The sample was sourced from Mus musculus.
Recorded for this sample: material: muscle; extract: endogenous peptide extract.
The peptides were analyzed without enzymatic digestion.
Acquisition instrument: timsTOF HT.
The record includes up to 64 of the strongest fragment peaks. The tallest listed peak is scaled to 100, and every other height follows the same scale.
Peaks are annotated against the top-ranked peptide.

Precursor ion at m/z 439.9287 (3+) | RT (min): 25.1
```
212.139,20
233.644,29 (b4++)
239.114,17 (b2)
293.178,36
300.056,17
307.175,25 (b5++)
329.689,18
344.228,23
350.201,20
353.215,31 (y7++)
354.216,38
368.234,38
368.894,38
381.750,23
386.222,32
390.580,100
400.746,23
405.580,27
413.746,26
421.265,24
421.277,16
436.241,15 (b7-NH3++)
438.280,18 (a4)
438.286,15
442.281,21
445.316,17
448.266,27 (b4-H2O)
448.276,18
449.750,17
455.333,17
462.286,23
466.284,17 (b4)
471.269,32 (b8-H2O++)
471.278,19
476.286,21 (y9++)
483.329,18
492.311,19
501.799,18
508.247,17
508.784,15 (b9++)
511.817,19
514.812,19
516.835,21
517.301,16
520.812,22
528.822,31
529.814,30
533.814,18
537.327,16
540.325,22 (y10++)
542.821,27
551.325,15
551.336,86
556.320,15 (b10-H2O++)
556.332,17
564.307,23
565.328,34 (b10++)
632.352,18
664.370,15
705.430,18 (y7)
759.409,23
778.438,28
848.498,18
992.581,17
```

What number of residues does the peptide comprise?
12 residues long.

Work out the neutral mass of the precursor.
In daltons, 1316.764, from (m/z − 1.00728) × 3.

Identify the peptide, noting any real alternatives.
HTKVFFKAGLLG (0.99)

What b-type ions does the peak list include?
b2, b4, b5, b9 and b10.